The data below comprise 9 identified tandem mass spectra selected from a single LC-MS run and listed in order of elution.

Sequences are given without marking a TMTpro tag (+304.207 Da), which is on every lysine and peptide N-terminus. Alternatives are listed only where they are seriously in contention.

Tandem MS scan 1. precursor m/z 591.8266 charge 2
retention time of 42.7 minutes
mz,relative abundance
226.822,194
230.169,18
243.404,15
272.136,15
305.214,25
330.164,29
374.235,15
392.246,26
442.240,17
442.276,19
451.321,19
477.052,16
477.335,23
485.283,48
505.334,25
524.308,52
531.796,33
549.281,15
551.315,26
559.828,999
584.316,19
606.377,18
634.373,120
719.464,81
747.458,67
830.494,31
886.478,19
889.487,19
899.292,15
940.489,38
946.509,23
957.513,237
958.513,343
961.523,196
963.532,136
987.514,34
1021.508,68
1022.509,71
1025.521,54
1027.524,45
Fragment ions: y(4) at 549.281 | b(1) +S at 392.246 | b(2) +I at 505.334 | b(3) +E at 634.373 | b(4) +I at 747.458 | y(2)-NH3 at 272.136 | y(4)-CH4SO at 485.283 | b(5)-CH4SO at 830.494 | a(2) at 477.335 | a(3) at 606.377 | a(4) at 719.464 | precursor-CH4SO 2+ at 559.828 | cleaved tag at 305.214
Proposed peptide: SIEIM(ox)NR (90%)

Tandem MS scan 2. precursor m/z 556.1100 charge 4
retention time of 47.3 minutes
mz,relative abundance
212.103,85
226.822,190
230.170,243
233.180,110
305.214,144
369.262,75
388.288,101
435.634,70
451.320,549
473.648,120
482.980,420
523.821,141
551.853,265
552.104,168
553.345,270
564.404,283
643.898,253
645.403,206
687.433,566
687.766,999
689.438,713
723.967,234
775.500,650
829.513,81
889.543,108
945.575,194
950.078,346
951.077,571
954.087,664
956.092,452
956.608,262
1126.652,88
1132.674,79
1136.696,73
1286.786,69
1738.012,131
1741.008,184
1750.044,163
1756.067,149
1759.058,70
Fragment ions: y(1) +K at 451.320 | y(2) +L at 564.404 | y(4) +PN at 775.500 | y(5) +N at 889.543 | b(1) 2+ +K at 369.262 | b(4) 2+ +KYN at 723.967 | b(4) 3+ at 482.980 | b(6) 2+ +PN at 829.513 | b(6) 3+ at 553.345 | precursor-NH3 4+ at 551.853 | cleaved tag at 305.214 | precursor-NH3 4+ iso1 at 552.104
Proposed peptide: KKYNPNLK (99%)

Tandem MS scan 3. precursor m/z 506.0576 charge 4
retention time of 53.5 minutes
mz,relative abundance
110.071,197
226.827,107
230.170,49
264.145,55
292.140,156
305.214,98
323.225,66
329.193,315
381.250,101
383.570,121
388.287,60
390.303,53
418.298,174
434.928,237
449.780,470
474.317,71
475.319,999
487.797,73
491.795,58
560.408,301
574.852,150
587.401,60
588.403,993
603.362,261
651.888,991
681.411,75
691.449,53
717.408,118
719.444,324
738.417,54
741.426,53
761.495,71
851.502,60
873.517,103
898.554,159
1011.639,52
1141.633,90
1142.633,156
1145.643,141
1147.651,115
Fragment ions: y(3) +PGR at 329.193 | y(4) +K at 761.495 | y(4) 2+ at 381.250 | y(5) +H at 898.554 | y(5) 2+ at 449.780 | y(6) +I at 1011.639 | y(7) 2+ +H at 574.852 | y(7) 3+ at 383.570 | y(8) 2+ +G at 603.362 | y(9) 2+ +P at 651.888 | y(9) 3+ at 434.928 | y(10) 2+ +M at 717.408 | b(1) +I at 418.298 | b(2) +G at 475.319 | b(3) +I at 588.403 | b(4) +M at 719.444 | b(6) +PG at 873.517 | a(1) at 390.303 | a(3) at 560.408 | a(4) at 691.449 | internal PGH at 292.140 | imm. H at 110.071 | cleaved tag at 305.214
Proposed peptide: IGIMPGHIHKPGR (99%)

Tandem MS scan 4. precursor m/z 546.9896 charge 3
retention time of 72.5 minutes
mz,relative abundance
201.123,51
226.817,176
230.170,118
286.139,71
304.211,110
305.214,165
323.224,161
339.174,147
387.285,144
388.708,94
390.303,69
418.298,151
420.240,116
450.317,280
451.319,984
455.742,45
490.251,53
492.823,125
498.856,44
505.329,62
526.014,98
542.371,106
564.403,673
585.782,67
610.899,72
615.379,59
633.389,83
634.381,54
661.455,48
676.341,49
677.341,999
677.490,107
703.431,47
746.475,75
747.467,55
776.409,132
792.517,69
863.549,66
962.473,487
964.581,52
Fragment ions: y(1) +K at 451.319 | y(2) +L at 564.403 | y(3) +L at 677.490 | y(4) +D at 792.517 | y(5) +A at 863.549 | b(1) +D at 420.240 | b(3) +QE at 677.341 | b(4) +V at 776.409 | b(6) +AD at 962.473 | internal VAD at 286.139 | cleaved tag at 305.214
Proposed peptide: DQEVADLLK (99%)

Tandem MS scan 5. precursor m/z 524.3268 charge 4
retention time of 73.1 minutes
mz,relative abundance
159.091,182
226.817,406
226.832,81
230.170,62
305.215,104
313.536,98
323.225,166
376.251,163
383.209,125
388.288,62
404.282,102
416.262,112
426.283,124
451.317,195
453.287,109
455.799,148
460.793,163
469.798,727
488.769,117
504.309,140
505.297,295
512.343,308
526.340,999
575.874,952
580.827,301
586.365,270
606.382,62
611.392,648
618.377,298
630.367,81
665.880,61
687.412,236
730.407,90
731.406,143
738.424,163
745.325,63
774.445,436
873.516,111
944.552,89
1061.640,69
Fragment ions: y(3) +LQR at 416.262 | y(5) +GL at 586.365 | y(6) +T at 687.412 | y(7) +S at 774.445 | y(8) +V at 873.516 | y(9) +A at 944.552 | b(2) 2+ +KN at 426.283 | b(3) 2+ +S at 469.798 | b(4) 2+ +L at 526.340 | b(5) 2+ +V at 575.874 | b(6) 2+ +A at 611.392 | b(3)-H2O 2+ at 460.793 | cleaved tag at 305.215
Proposed peptide: KNSLVAVSTGLLQR (99%)

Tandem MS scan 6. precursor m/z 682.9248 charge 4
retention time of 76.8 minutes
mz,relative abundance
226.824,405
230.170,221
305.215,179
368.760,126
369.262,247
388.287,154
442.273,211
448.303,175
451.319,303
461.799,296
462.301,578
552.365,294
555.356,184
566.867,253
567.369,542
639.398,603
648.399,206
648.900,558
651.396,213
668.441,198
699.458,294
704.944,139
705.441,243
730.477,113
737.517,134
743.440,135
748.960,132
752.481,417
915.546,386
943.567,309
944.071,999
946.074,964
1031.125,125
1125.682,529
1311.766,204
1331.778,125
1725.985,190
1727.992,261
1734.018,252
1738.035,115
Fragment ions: y(6) at 743.440 | y(11) at 1331.778 | y(15) 2+ at 1031.125 | b(1) +H at 442.273 | b(2) +L at 555.356 | b(3) +L at 668.441 | b(7) 2+ at 699.458 | cleaved tag at 305.215
Proposed peptide: HLLPSLKPHQLILLENVR (90%)
Probable co-eluting peptide: KWPLYLSTK (3+, m/z 683.43): y(1) at 451.319 | y(2) at 552.365 | y(3) at 639.398 | y(4) at 752.481 | y(5) at 915.546 | y(7) at 1125.682 | y(8) at 1311.766

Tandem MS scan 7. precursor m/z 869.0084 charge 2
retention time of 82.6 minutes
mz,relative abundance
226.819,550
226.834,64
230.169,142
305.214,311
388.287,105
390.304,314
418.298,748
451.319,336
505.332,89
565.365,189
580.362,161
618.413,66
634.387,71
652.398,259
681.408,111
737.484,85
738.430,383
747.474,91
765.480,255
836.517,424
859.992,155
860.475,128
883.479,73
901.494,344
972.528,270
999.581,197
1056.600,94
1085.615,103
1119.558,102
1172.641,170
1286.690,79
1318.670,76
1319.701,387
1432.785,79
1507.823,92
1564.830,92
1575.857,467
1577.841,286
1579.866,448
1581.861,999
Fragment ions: y(1) +K at 451.319 | y(2) +E at 580.362 | y(3) +T at 681.408 | y(4) +G at 738.430 | y(5) +Y at 901.494 | y(6) +A at 972.528 | y(7) +L at 1085.615 | y(8) +S at 1172.641 | y(9) +F at 1319.701 | b(1) +I at 418.298 | b(2) +F at 565.365 | b(3) +S at 652.398 | b(4) +L at 765.480 | b(5) +A at 836.517 | b(6) +Y at 999.581 | b(7) +G at 1056.600 | b(9) +TE at 1286.690 | y(5)-H2O at 883.479 | b(3)-H2O at 634.387 | b(4)-H2O at 747.474 | a(1) at 390.304 | a(4) at 737.484 | precursor-H2O 2+ at 859.992 | cleaved tag at 305.214
Proposed peptide: IFSLAYGTEK (99%)

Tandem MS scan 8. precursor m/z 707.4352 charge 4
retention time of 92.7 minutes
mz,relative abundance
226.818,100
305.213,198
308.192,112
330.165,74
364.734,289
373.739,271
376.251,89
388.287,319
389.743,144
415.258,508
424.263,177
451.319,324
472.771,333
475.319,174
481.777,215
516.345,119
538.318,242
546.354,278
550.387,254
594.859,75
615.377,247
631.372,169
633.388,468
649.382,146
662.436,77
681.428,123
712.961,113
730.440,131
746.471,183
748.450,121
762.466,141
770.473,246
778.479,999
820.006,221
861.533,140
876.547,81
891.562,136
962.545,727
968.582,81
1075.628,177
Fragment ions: y(1) +K at 451.319 | y(2) +V at 550.387 | y(3) +M at 681.428 | y(4) +P at 778.479 | y(4) 2+ at 389.743 | y(5) +L at 891.562 | y(6) 2+ +K at 662.436 | y(7) 2+ +T at 712.961 | y(8) 2+ +D at 770.473 | y(9) 2+ +V at 820.006 | y(10) 2+ +L at 876.547 | b(1) +A at 376.251 | b(2) +V at 475.319 | b(3) +A at 546.354 | b(4) +S at 633.388 | b(5) +L at 746.471 | b(7) +TD at 962.545 | b(8) +L at 1075.628 | b(13) 2+ at 968.582 | b(4)-H2O at 615.377 | internal LTD at 330.165 | internal DTK-H2O at 631.372 | internal DTK at 649.382 | internal VDTK at 748.450 | internal DTKL at 762.466 | cleaved tag at 305.213
Proposed peptide: AVASLTDLLVDTKLPMVK (99%)

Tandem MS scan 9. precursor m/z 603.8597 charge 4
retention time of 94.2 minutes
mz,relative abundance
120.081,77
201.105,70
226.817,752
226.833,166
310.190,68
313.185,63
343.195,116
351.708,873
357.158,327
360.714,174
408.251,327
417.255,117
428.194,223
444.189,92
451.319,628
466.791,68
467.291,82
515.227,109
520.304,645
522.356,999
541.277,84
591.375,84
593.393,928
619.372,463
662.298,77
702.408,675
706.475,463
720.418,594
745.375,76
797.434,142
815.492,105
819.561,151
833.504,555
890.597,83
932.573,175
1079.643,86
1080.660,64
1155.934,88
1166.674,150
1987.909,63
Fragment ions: y(1) +K at 451.319 | y(2) +A at 522.356 | y(3) +A at 593.393 | y(4) +L at 706.475 | y(5) +L at 819.561 | y(6) +A at 890.597 | b(2) +TN at 520.304 | b(3) +V at 619.372 | b(4) +T at 720.418 | b(5) +L at 833.504 | b(6) +V at 932.573 | b(7) +F at 1079.643 | b(8) +S at 1166.674 | b(4)-H2O at 702.408 | b(5)-H2O at 815.492 | a(3) at 591.375 | internal QAL at 313.185 | internal PMQ at 357.158 | internal PMQA at 428.194 | internal SPMQ at 444.189 | internal PMQAL at 541.277 | imm. F at 120.081
Proposed peptide: TNVTLVFSPMQALLAAK (99%)

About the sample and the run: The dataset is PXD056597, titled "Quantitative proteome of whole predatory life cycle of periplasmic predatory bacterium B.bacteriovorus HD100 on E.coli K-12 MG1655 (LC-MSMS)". Organism: Bdellovibrio bacteriovorus HD100. Recorded for this sample: strain: HD100 and K-12 MG1655; material: cell pellet; genotype: wild type; medium: Ca/HEPES buffer. The digesting enzyme was trypsin. Instrument of acquisition: Orbitrap Fusion Lumos.